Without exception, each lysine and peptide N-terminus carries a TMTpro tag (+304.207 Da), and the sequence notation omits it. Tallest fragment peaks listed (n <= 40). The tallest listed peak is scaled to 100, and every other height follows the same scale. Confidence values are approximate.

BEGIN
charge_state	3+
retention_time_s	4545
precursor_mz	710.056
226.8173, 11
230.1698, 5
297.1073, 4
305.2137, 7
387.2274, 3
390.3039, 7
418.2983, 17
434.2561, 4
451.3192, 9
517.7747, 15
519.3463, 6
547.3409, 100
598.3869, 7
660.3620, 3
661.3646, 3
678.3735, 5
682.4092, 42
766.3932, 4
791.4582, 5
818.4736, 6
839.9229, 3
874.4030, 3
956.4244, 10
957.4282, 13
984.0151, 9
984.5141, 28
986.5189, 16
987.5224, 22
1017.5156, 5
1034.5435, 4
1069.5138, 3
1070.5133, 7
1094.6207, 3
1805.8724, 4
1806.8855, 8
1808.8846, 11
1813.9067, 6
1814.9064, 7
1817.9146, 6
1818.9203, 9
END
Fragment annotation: 451.3192 -> y1, 598.3869 -> y2, 818.4736 -> y4, 1094.6207 -> y6, 434.2561 -> b1, 1034.5435 -> b6, 517.7747 -> b6++, 387.2274 -> b4-NH3++, 1017.5156 -> b6-NH3, 305.2137 -> whole tag
Match: ESLREDLYGYFK
P(correct): 90%
Modifications: only the fixed ones
Theoretical neutral mass: 2127.1498 Da
Backbone bonds with an ion: 5 of 11
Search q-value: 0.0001
Observed mass: 2127.146 Da
Order taken from the database: S2-D6, L7-Y8, G9-Y10

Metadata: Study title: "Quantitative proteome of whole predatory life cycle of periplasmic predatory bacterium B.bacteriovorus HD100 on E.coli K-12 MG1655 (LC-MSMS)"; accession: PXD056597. Organism: Bdellovibrio bacteriovorus HD100. The sample: strain: HD100 and K-12 MG1655; material: cell pellet; genotype: wild type; medium: Ca/HEPES buffer. Digestion was done with trypsin. Acquisition was done on Orbitrap Fusion Lumos.